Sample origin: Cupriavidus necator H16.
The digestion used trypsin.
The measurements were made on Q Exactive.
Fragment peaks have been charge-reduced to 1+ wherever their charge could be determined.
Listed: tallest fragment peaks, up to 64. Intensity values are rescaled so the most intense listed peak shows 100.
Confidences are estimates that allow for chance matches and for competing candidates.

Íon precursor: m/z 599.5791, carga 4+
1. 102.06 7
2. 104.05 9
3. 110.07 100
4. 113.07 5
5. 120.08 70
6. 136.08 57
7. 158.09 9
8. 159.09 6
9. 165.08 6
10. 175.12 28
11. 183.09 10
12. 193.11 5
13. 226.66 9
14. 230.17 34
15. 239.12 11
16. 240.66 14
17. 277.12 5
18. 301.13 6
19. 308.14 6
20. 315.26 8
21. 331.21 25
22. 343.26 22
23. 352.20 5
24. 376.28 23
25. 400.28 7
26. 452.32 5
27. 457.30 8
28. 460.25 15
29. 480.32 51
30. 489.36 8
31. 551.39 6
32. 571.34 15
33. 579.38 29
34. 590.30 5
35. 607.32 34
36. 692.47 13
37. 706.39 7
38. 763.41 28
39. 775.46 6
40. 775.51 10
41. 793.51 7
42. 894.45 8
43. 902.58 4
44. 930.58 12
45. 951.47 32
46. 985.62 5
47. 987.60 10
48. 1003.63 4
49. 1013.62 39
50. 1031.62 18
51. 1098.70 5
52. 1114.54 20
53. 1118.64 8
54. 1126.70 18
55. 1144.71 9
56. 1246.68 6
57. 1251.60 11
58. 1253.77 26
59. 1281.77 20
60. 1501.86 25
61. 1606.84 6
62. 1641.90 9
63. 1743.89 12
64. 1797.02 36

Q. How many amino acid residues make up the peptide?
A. 19 amino acid residues.

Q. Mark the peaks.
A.
y1 175.12
y3 331.21
y4 460.25
y5 607.32
y6 706.39
y7 763.41
y8 894.45
y9 951.47
y10 1114.54
y11 1251.60
b1 343.26
b2 480.32
b2^2 240.66
b3 579.38
b4 692.47
b5 793.51
b6 930.58
b7 1031.62
b8 1144.71
b9 1281.77
b11 1501.86
y1-NH3 158.09
y5-NH3 590.30
b5-H2O 775.51
b7-H2O 1013.62
b8-H2O 1126.70
a1 315.26
a2 452.32
a3 551.39
a6 902.58
a7 1003.63
a9 1253.77
TH internal 239.12
FE internal 277.12
HY internal 301.13
LTH internal 352.20
imm. E 102.06
imm. M 104.05
imm. H 110.07
imm. F 120.08
imm. Y 136.08
whole tag 230.17

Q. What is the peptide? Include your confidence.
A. (tmt)-IHVLTHTLHYGMGVFEGVR
Est. probability: 0.99

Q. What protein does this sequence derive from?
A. Branched-chain-amino-acid aminotransferase (ilvE, Q0KE61), residues 24 to 42.

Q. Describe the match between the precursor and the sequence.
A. Theoretical m/z 599.5781; mass error +1.6 ppm.

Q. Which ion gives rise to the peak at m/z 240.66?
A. m/z 240.66 is assigned as b2^2, that is, the first 2 residues (IH), charge 2+.

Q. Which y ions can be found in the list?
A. y1, y3, y4, y5, y6, y7, y8, y9, y10 and y11.